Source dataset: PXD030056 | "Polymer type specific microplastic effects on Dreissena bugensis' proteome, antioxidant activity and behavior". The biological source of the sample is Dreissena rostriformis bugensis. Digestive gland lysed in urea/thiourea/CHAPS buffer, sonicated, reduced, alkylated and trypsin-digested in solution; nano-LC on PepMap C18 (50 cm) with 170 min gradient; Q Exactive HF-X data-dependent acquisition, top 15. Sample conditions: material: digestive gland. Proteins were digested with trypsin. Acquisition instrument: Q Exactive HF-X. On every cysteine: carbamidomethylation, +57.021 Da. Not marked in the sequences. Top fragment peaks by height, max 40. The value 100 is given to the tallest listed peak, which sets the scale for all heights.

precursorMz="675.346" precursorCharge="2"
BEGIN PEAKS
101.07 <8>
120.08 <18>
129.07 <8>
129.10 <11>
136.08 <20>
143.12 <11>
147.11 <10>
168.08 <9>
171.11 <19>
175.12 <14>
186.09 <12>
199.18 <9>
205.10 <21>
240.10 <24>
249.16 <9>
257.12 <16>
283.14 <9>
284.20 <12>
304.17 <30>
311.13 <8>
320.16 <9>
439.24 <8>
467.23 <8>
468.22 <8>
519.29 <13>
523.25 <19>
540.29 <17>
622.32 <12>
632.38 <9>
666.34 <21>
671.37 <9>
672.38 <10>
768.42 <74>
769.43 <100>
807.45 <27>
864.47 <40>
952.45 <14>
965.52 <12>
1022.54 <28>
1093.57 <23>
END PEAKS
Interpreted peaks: 101.07 is a1, 120.08 is immonium F, 168.08 is b2-H2O, 175.12 is y1, 186.09 is b2, 240.10 is b3-NH3, 257.12 is b3, 311.13 is b4-NH3, 468.22 is b6-H2O, 540.29 is y4, 666.34 is precursor-H2O^2, 807.45 is y7, 864.47 is y8, 965.52 is y9, 1022.54 is y10, 1093.57 is y11
Best match: QGAAGTGPGIFFAR, probability 90%
Modified residues: none; Formula: C61H92N18O17; Calculated monoisotopic mass: 1348.6888 Da; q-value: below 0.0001; Protein match: Collagen IV NC1 domain-containing protein (DPMN_136100, A0A9D4G554); Neutral mass: 1348.677 Da; Residues whose order the peaks leave open: Q1-G2, P8-I10, F11-A13
Probably mixed in: FGVYIPPQAEVK (2+, m/z 674.37): 147.11 is y1, 205.10 is b2, 304.17 is b3, 467.23 is b4, 671.37 is y6, 768.42 is y7